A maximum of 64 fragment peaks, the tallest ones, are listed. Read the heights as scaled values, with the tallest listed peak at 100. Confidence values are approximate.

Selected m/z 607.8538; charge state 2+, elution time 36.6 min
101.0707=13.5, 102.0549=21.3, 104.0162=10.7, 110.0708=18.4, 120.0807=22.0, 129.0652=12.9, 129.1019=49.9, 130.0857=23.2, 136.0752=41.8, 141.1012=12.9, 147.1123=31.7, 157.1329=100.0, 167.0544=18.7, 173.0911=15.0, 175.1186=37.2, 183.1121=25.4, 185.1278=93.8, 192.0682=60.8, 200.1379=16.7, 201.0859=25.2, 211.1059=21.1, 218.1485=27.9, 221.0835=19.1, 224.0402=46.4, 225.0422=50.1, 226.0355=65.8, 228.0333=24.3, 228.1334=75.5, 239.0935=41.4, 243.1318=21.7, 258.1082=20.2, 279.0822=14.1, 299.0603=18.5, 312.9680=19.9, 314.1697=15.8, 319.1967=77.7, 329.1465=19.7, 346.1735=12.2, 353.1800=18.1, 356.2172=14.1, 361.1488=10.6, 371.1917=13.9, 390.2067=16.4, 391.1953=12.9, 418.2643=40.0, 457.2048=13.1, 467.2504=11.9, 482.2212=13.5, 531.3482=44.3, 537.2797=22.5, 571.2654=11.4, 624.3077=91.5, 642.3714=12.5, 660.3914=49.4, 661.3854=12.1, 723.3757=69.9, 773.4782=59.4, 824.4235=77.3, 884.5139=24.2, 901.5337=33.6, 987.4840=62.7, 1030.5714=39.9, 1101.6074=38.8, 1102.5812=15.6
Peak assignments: 147.1123 (y1 +K), 218.1485 (y2 +A), 319.1967 (y3 +T), 418.2643 (y4 +V), 531.3482 (y5 +L), 660.3914 (y6 +E), 773.4782 (y7 +L), 901.5337 (y8 +Q), 1030.5714 (y9 +E), 1101.6074 (y10 +A), 185.1278 (b2 +IA), 314.1697 (b3 +E), 129.1019 (y1-18), 130.0857 (y1-17), 200.1379 (y2-18), 884.5139 (y8-17), 157.1329 (a2), 329.1465 (int. AEQ), 353.1800 (int. EQL-18), 356.2172 (int. LEL), 371.1917 (int. EQL), 101.0707 (imm Q), 102.0549 (imm E)
Best match: IAEQLELVTAK
Chance of being right: 99%
PTMs: none | Formula: C54H95N13O18 | Monoisotopic mass: 1213.6918 Da | Mass error: +1.0 ppm | Explained intensity: 42% | Cleavages seen: 10 of 10 | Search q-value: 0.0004 | Order not shown by the fragments: none
Further peaks fit a co-eluting peptide: LNYTVSFGSAR, 2+, precursor 607.81. Ions: 175.1186 (y1), 228.1334 (b2), 390.2067 (y4), 391.1953 (b3), 537.2797 (y5), 624.3077 (y6), 723.3757 (y7), 824.4235 (y8), 987.4840 (y9)

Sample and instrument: The digestion used trypsin. The data come from Q Exactive HF.